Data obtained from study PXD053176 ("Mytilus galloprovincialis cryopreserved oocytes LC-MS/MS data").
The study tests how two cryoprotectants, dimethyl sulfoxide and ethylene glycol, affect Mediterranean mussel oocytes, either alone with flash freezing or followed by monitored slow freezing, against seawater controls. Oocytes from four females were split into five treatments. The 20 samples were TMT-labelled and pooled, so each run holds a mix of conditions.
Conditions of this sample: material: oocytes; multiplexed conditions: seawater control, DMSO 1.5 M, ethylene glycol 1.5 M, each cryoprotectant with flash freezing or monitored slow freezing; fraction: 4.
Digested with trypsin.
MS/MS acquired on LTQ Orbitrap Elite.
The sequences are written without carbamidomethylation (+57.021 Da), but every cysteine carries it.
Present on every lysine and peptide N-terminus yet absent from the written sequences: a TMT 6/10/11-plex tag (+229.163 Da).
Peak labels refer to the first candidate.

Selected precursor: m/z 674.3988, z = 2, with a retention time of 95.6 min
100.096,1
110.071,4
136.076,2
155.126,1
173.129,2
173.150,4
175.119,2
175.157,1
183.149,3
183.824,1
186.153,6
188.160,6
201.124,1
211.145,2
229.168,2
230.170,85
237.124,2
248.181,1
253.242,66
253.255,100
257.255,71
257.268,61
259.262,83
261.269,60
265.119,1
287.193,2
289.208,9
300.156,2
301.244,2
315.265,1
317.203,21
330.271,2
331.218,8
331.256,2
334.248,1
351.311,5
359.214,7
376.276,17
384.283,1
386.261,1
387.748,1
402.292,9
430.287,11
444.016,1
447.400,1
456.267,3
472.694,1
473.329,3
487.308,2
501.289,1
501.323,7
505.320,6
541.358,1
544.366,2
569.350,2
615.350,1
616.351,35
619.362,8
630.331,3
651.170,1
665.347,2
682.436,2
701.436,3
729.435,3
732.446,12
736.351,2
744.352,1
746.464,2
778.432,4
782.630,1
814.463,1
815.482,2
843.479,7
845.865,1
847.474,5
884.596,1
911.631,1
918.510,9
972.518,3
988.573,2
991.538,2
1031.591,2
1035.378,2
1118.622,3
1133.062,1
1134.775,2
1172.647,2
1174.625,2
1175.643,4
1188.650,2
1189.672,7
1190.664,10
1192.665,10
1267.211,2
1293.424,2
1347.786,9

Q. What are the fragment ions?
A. 230.170 intact tag; 289.208 a1; 317.203 b1; 376.276 y1; 402.292 a2; 430.287 b2; 473.329 a3; 487.308 y2-H2O; 501.323 b3; 505.320 y2; 616.351 b4; 619.362 y3; 701.436 a5; 729.435 b5; 732.446 y4; 815.482 a6; 843.479 b6; 847.474 y5; 918.510 y6; 972.518 b7; 1031.591 y7; 1347.786 p

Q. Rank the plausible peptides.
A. SIADLNEK (very high, 99%)

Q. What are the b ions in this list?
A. b1, b2, b3, b4, b5, b6 and b7.

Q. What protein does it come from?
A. non-specific serine/threonine protein kinase (MGAL_10B030722, A0A8B6GUF9), residues 541 to 548.

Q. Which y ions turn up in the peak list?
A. y1, y2, y3, y4, y5, y6 and y7.

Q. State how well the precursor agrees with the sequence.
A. The calculated m/z comes out at 674.3978, for an error of +1.4 ppm.